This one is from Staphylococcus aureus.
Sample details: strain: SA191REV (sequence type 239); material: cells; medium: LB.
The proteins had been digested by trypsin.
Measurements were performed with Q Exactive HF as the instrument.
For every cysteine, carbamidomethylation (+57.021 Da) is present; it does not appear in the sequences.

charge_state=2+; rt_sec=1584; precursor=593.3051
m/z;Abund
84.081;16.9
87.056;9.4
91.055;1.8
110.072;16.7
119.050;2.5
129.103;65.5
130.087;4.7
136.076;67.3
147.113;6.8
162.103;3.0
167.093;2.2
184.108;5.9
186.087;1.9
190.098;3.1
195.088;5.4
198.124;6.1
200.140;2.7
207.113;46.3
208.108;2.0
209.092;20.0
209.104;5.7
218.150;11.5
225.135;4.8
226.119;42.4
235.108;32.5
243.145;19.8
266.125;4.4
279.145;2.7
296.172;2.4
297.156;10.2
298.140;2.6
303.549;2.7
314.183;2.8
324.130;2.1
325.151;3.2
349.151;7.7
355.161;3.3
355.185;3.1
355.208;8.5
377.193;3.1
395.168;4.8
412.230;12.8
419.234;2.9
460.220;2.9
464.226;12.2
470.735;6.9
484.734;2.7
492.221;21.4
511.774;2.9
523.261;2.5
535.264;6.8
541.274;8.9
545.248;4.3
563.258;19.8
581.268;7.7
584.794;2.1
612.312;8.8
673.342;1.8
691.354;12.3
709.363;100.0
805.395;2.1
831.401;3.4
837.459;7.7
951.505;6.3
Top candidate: YANKPAEGHAK
P(correct): 0.99
Modified residues: none
Theoretical neutral mass: 1184.5938 Da
Intensity explained: 78%
Backbone bonds with an ion: 10 of 10
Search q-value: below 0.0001
Residues the ladder does not order: none
Ions assigned:
84.081  Imm-K-NH3
87.056  Imm-N
110.072  Imm-H
129.103  y1-H2O
130.087  y1-NH3
136.076  Imm-Y
147.113  y1
167.093  internal GH-CO
186.087  internal AN
195.088  internal GH
200.140  y2-H2O
207.113  a2
209.104  internal HA
218.150  y2
235.108  b2
243.145  internal NK
266.125  internal GHA
298.140  internal PAE
314.183  internal ANK
324.130  internal EGH
349.151  b3
355.161  internal PAEG
355.185  y7²⁺
355.208  y3
395.168  internal AEGH
412.230  y4
419.234  y8²⁺
460.220  b4-NH3
484.734  b9²⁺
492.221  internal PAEGH
511.774  y10²⁺
523.261  y5-H2O
541.274  y5
563.258  internal PAEGHA
584.794  precursor-NH3²⁺
612.312  y6
691.354  y7-H2O
709.363  y7
831.401  b8
837.459  y8
951.505  y9